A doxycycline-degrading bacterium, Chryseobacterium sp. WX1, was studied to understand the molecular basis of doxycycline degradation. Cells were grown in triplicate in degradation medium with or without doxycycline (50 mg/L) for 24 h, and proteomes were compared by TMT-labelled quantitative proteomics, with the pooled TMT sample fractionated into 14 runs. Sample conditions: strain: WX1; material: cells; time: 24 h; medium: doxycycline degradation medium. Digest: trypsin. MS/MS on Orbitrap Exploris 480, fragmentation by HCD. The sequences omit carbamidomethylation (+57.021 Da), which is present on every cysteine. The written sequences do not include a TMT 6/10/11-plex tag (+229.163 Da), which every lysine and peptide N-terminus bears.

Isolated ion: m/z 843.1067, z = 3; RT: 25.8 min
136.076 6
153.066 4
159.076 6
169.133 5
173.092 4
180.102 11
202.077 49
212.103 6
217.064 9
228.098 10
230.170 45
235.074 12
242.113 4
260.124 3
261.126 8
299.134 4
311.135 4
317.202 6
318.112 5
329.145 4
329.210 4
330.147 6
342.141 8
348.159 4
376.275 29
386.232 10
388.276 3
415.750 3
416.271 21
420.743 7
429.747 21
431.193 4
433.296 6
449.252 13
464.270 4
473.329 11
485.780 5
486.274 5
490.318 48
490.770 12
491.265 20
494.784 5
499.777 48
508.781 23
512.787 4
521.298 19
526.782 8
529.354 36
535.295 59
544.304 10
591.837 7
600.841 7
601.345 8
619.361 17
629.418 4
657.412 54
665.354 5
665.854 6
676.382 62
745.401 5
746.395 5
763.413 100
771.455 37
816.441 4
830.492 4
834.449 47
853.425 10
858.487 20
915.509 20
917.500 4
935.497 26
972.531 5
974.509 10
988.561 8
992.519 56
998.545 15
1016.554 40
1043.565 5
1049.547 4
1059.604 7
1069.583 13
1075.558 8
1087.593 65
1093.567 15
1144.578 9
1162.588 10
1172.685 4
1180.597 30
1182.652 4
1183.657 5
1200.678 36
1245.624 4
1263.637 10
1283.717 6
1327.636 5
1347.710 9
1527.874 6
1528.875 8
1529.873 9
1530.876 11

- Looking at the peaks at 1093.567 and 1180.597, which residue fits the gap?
  Difference 87.030, in line with serine (S) (residue mass 87.032).

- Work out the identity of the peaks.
  376.275 is y1 +K, 490.318 is y2 +N, 619.361 is y3 +E, 676.382 is y4 +G, 763.413 is y5 +S, 834.449 is y6 +A, 935.497 is y7 +T, 992.519 is y8 +G, 1093.567 is y9 +T, 1180.597 is y10 +S, 1327.636 is y11 +M[Oxidation], 317.202 is b1 +S, 416.271 is b2 +V, 529.354 is b3 +L, 657.412 is b4 +Q, 771.455 is b5 +N, 858.487 is b6 +S, 915.509 is b7 +G, 1016.554 is b8 +T, 1087.593 is b9 +A, 1200.678 is b10 +L, 1347.710 is b11 +M[Oxidation], 601.345 is y3-H2O, 745.401 is y5-H2O, 816.441 is y6-H2O, 974.509 is y8-H2O, 1075.558 is y9-H2O, 1162.588 is y10-H2O, 1263.637 is y11-CH4SO, 998.545 is b8-H2O, 1069.583 is b9-H2O, 1183.657 is b10-NH3, 1283.717 is b11-CH4SO, 388.276 is a2, 629.418 is a4, 830.492 is a6, 988.561 is a8, 1059.604 is a9, 1172.685 is a10, 159.076 is internal GT, 173.092 is internal TA, 217.064 is internal M[Oxidation]S-H2O, 235.074 is internal M[Oxidation]S, 242.113 is internal TGT-H2O, 260.124 is internal TGT, 261.126 is internal LM[Oxidation], 330.147 is internal LM[Oxidation]S-H2O, 348.159 is internal LM[Oxidation]S, 230.170 is whole tag

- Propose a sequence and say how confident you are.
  {"SVLQNSGTALM[Oxidation]STGTASGENK": "99%"}

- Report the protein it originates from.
  Cell division protein FtsZ (ftsZ, A0AAD1DVK5, Chryseobacterium indologenes), residues 223 to 243.

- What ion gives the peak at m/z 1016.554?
  The ion at m/z 1016.554 is b8, corresponding to the first 8 residues (SVLQNSGT), charge 1+.

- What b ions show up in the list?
  b1, b2, b3, b4, b5, b6, b7, b8, b9, b10 and b11.

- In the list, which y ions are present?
  y1, y2, y3, y4, y5, y6, y7, y8, y9, y10 and y11.